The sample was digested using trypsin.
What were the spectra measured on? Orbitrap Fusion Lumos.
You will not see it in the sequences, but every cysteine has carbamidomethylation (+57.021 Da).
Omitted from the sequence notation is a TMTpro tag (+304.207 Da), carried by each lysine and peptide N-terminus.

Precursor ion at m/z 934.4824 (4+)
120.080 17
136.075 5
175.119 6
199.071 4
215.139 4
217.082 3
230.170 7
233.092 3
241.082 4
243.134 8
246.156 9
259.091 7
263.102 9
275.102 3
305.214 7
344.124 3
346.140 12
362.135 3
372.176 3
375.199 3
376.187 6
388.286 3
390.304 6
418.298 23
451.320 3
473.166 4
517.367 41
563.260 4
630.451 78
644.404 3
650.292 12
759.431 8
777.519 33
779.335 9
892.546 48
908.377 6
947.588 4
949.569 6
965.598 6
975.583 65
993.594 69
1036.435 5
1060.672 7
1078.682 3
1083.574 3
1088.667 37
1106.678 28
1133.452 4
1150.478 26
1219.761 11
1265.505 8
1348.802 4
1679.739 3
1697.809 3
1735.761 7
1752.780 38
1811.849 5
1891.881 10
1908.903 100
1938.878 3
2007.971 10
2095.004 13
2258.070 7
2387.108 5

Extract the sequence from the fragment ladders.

A neutral mass of 3733.900 Da follows from the precursor at m/z 934.4824 with charge 4+.

From the C-terminus, the y series, with water plus one proton (19.018) as its origin:
y1 175.119: +156.101 = R
y2 246.156: +71.037 = A
y3 375.199: +129.043 = E
y5 563.260: +188.061 = possibly G + M, or S + T
y6 650.292: +87.032 = S
y7 779.335: +129.043 = E
y8 908.377: +129.042 = E
y9 1036.435: +128.058 = Q
y10 1150.478: +114.043 = N
y11 1265.505: +115.027 = D
y12 1697.809: +432.304 = K(+304.21)
y13 1811.849: +114.040 = N
y14 1908.903: +97.054 = P
y15 2007.971: +99.068 = V
y16 2095.004: +87.033 = S
y17 2258.070: +163.066 = Y
y18 2387.108: +129.038 = E
What is left from the last y ion to MH+: 1347.80 = a gap, not read here

b ladder, read from the N-terminal end, beginning with a proton (1.007):
b1 418.298: +417.291 = L/I with the terminal +304.21
b2 517.367: +99.069 = V
b3 630.451: +113.084 = L/I
b4 777.519: +147.068 = F
b5 892.546: +115.027 = D
b6 993.594: +101.048 = T
b7 1106.678: +113.084 = L/I
b8 1219.761: +113.083 = L/I
b9 1348.802: +129.041 = E

What the steps support is LVLFDTLLEEYSVPNKDNQEES(188.061 Da)EAR; they leave the rest open. Mass does not tell L from I, so L stands for either.

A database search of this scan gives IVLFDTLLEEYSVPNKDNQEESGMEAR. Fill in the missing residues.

188.061 Da is GM, whose residues add up to 188.062.
Total: 3733.901 Da calculated, 3733.900 Da from the precursor.

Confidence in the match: very strong
Matched peaks: [(120.080, "immonium F"), (136.075, "immonium Y"), (175.119, "y1"), (199.071, "internal DT-18"), (215.139, "internal TL"), (217.082, "internal DT"), (241.082, "internal EE-18"), (243.134, "internal LE"), (246.156, "y2"), (259.091, "internal EE"), (263.102, "internal FD"), (305.214, "intact tag"), (372.176, "internal LEE"), (375.199, "y3"), (376.187, "internal LFD"), (390.304, "a1"), (418.298, "b1"), (517.367, "b2"), (563.260, "y5"), (630.451, "b3"), (644.404, "internal PNK"), (650.292, "y6"), (759.431, "internal PNKD"), (777.519, "b4"), (779.335, "y7"), (892.546, "b5"), (908.377, "y8"), (965.598, "a6"), (975.583, "b6-18"), (993.594, "b6"), (1036.435, "y9"), (1078.682, "a7"), (1088.667, "b7-18"), (1106.678, "b7"), (1133.452, "y10-17"), (1150.478, "y10"), (1219.761, "b8"), (1265.505, "y11"), (1348.802, "b9"), (1697.809, "y12"), (1811.849, "y13"), (1891.881, "y14-17"), (1908.903, "y14"), (2007.971, "y15"), (2095.004, "y16"), (2258.070, "y17"), (2387.108, "y18")]